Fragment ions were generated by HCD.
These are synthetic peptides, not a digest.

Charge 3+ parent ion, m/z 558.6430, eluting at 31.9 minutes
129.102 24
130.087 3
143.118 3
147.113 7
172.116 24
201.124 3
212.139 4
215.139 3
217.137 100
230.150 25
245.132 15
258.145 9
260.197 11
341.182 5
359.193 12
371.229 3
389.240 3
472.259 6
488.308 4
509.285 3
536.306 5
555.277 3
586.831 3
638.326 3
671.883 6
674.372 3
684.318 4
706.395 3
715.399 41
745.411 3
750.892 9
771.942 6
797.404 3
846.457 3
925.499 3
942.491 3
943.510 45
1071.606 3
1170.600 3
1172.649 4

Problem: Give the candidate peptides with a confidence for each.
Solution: MISGITKPTAGEVELK (almost certain)

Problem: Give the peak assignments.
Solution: 129.102 = y1-H2O; 130.087 = y1-NH3; 147.113 = y1; 201.124 = int(IS); 212.139 = int(TK-H2O); 215.139 = int(IT); 217.137 = a2; 230.150 = int(TK); 245.132 = b2; 258.145 = int(ISG); 260.197 = y2; 359.193 = int(SGIT); 371.229 = y3-H2O; 389.240 = y3; 472.259 = y9(2+); 488.308 = y4; 536.306 = y10(2+); 555.277 = int(PTAGEV); 586.831 = y11(2+); 671.883 = y13(2+); 674.372 = y6; 706.395 = y14-H2O(2+); 715.399 = y14(2+); 745.411 = y7; 771.942 = y15(2+); 846.457 = y8; 925.499 = y9-H2O; 943.510 = y9; 1071.606 = y10; 1172.649 = y11

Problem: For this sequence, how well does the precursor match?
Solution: The calculated value is m/z 558.6429, and the resulting error is +0.1 ppm.

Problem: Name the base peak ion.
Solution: The identity of the m/z 217.137 peak is a2: the first 2 residues (MI), charge 1+, minus CO.

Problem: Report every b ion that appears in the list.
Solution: b2.

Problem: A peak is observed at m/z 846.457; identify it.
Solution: The annotation at m/z 846.457 is y8, which stands for the last 8 residues (TAGEVELK), charge 1+.